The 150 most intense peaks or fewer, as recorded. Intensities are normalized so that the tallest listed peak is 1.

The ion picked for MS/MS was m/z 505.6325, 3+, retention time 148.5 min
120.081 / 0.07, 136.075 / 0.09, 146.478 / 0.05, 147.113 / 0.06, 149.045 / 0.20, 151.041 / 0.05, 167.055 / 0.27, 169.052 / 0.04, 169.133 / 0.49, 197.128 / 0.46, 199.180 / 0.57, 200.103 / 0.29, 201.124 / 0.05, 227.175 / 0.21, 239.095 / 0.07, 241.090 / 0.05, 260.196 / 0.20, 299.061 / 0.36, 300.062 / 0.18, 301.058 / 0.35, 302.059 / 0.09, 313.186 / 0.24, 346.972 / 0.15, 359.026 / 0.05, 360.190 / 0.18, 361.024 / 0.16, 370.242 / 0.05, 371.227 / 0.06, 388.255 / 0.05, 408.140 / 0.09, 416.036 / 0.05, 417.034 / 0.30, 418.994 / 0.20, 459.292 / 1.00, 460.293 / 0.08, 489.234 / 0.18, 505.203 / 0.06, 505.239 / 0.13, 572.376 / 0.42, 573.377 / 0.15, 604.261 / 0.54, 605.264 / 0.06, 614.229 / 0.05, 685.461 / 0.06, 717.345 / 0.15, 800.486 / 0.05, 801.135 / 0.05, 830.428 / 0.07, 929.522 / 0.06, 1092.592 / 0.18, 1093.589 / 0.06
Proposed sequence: LIPVYEDLIAQIK
Reliability: confident
Modifications: none; Precursor mass error: +0.1 ppm; Bonds covered: 10 of 12; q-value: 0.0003; Protein: 5-methyltetrahydropteroyltriglutamate--homocysteine methyltransferase (metE, B9L8D5); Observed mass: 1513.876 Da
Assigned peaks: y1 +K 147.113; y2 +I 260.196; y3 +Q 388.255; y4 +A 459.292; y5 +I 572.376; y6 +L 685.461; y7 +D 800.486; y8 +E 929.522; y9 +Y 1092.592; b2 +LI 227.175; b7 830.428; y3-18 370.242; y3-17 371.227; a2 199.180; internal IAQ 313.186; internal PVY 360.190; internal YED 408.140; internal PVYE 489.234; internal PVYED 604.261; internal PVYEDL 717.345; immonium Y 136.075; y4 M+1 460.293; y5 M+1 573.377; internal PVYED M+1 605.264; y9 M+1 1093.589

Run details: The biological source of the sample is Nautilia sp. PV-1. Sample conditions: strain: PV-1; material: cells; genome: NZ_CP026530. The digesting enzyme was trypsin. The instrument in this experiment was Q Exactive HF.